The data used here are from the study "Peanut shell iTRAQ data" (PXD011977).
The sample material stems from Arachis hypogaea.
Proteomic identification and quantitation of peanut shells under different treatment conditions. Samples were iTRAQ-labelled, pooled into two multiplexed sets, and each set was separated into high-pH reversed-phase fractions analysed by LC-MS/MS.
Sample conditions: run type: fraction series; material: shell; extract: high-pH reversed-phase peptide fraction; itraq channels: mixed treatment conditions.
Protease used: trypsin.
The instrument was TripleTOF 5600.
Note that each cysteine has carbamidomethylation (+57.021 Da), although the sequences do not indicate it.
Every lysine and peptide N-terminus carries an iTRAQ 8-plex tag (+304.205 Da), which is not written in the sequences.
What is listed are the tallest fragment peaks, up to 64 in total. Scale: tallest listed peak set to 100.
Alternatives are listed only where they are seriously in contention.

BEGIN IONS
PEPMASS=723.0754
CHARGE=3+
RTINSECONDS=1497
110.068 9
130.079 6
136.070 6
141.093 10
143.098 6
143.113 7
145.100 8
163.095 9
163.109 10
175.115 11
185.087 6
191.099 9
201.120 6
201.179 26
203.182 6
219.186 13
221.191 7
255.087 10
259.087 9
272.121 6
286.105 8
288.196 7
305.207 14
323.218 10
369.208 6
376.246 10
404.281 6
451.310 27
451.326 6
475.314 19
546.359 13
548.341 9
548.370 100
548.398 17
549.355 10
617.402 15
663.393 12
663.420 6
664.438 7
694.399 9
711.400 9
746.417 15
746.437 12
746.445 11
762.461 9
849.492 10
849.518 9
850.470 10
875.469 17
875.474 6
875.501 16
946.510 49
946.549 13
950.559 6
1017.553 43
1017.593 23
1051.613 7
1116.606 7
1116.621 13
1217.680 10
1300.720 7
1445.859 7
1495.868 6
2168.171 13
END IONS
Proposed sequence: AVAAEEAAVTTSVDPK - 99%
Mods: only the fixed ones
Share of listed intensity explained: 43%
Cleavages seen: 15 of 15
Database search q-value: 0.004
Precursor neutral mass: 2166.204 Da
Explained peaks: 451.326 [y1] | 548.370 [y2] | 663.393 [y3] | 762.461 [y4] | 849.492 [y5] | 950.559 [y6] | 1051.613 [y7] | 711.400 [y11^2] | 376.246 [b1] | 475.314 [b2] | 546.359 [b3] | 617.402 [b4] | 746.437 [b5] | 875.474 [b6] | 946.510 [b7] | 1017.553 [b8] | 1116.621 [b9] | 1217.680 [b10] | 1300.720 [b11-H2O]